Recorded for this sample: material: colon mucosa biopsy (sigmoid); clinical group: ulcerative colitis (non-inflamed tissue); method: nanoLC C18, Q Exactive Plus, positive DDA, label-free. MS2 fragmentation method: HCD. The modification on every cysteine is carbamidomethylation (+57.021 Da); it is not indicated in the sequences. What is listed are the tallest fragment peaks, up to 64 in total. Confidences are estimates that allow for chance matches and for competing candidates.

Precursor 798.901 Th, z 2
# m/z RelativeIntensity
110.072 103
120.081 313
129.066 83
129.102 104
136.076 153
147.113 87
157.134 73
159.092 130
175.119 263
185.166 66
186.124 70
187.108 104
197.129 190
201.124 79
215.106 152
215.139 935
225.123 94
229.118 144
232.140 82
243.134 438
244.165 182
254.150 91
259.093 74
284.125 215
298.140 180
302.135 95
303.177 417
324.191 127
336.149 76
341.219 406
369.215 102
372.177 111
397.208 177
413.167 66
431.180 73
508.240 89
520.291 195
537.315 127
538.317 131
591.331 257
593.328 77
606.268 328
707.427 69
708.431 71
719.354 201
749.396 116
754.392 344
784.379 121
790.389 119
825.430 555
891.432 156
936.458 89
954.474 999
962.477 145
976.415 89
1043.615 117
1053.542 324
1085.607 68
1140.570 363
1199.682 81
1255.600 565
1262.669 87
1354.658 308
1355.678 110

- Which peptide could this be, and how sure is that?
  - EIVDSVEAYATMLR 0.99

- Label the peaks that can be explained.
  175.12: y1, 520.29: y4, 591.33: y5, 754.39: y6, 825.43: y7, 954.47: y8, 1053.54: y9, 1140.57: y10, 1255.60: y11, 1354.66: y12, 243.13: b2, 936.46: y8-H2O, 225.12: b2-H2O, 324.19: b3-H2O, 215.14: a2, 790.39: parent-NH3 2+, 187.11: internal SV, 201.12: internal VE-CO, 229.12: internal VE, 284.13: internal VDS-H2O, 302.14: internal VDS, 431.18: internal DSVE, 136.08: imm. Y

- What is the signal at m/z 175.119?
  m/z 175.119 is labelled y1, which refers to the last residue (R), charge 1+.

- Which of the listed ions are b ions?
  b2.

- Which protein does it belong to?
  Phosphoglucomutase-1 (PGM1, P36871), residues 187 to 200.